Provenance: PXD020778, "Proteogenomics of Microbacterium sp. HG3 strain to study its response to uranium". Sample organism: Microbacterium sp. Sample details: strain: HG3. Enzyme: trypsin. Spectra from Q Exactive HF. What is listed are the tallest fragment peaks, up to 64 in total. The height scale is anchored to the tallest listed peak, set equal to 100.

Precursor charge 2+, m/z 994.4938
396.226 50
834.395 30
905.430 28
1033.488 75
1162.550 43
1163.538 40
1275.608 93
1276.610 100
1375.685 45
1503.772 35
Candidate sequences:
1. VSMPAGAVLEGAASSIDAEGR | probable
Elemental formula: C82H138N24O31S
Precursor mass error: +2.5 ppm
Bonds covered: 4 of 20
Order taken from the database: V1-V8, L9-E10, G11-A12, S14-R21
Peak assignments:
- y13 iso1, 1276.61
- y13, 1275.61
- y11, 1033.49
- int. PAGAV, 396.23
- y8, 834.40
- y9, 905.43